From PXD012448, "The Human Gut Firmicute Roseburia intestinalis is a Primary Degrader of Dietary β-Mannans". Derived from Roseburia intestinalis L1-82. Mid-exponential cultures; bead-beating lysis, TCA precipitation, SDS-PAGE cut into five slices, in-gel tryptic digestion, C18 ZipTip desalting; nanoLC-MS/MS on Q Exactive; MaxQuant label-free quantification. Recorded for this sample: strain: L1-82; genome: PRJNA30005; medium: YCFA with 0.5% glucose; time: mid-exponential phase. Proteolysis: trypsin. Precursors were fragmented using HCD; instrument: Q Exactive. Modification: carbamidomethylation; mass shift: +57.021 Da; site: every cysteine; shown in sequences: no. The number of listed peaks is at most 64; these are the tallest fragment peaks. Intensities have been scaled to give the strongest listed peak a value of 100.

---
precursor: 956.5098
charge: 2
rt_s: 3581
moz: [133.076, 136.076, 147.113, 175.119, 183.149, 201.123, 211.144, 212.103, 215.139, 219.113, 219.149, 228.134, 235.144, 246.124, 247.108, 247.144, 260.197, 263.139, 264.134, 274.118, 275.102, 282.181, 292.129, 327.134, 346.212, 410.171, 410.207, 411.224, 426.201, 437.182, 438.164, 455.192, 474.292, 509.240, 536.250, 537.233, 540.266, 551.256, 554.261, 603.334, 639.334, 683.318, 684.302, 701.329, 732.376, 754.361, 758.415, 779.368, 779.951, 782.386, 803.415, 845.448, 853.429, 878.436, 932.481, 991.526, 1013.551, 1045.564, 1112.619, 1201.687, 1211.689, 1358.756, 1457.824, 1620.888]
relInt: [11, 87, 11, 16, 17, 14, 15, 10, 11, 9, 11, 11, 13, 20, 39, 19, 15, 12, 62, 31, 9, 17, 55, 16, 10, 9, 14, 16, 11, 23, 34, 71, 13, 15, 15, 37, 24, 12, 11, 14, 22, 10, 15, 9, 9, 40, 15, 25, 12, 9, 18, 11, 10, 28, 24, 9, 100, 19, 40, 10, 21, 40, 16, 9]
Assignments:
mz,ion
136.076,imm(Y)
147.113,y1
183.149,int. PI-CO
211.144,int. PI
219.149,int. VF-CO
235.144,int. YV-CO
247.144,int. VF
260.197,y2
263.139,int. YV
264.134,a2
274.118,b2-H2O
275.102,b2-NH3
282.181,int. PIA
292.129,b2
327.134,int. YY
346.212,int. VFV
410.207,int. YVF
411.224,int. PIAE
426.201,int. YYV
437.182,b3-H2O
438.164,b3-NH3
455.192,b3
474.292,y4
536.250,b4-H2O
537.233,b4-NH3
540.266,int. PIAEE
554.261,b4
603.334,y5
639.334,int. PIAEEV
683.318,b5-H2O
684.302,b5-NH3
701.329,b5
732.376,y6
782.386,b6-H2O
803.415,y7
1013.551,y9
1112.619,y10
1211.689,y11
1358.756,y12
1457.824,y13
1620.888,y14
Proposed sequence: QYYVFVVPIAEEVDLK
P(correct): 99%
Modifications: none
Elemental formula: C92H138N18O26
Monoisotopic mass: 1911.0030 Da
Mass error: +1.1 ppm
Explained intensity: 72%
Backbone bonds with an ion: 12 of 15
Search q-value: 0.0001
Stretches of unproven order: Q1-Y2, P8-I9, V13-D14